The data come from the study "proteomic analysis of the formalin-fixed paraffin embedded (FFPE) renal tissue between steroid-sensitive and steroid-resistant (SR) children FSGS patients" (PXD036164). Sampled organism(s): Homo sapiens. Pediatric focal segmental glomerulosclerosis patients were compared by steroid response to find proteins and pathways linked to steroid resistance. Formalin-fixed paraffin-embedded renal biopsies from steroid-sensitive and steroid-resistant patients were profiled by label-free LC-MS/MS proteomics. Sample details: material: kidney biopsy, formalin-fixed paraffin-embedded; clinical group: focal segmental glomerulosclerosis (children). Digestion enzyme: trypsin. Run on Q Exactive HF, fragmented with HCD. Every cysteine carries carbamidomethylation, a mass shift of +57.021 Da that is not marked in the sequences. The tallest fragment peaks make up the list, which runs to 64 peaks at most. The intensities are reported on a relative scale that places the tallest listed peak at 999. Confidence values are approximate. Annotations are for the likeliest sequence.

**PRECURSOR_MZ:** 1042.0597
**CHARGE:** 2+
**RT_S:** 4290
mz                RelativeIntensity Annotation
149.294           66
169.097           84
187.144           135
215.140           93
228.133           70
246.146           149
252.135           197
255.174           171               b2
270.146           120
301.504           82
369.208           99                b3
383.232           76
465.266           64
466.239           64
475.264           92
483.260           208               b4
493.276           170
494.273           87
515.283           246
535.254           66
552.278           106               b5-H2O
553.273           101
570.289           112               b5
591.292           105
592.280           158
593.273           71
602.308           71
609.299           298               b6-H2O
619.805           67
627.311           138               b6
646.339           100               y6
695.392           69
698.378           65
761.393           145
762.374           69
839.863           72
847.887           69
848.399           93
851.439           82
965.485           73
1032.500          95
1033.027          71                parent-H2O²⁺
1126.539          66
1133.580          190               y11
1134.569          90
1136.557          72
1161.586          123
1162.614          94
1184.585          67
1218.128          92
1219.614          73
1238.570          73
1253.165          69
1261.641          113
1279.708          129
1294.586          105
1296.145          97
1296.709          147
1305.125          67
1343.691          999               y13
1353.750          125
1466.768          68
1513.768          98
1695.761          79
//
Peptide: (+27.99)-ILNNSGLPITSAIDLEDAAK
Estimated probability: 0.40
Not ruled out: something unlisted, probability 0.60
Observed mass: 2082.105 Da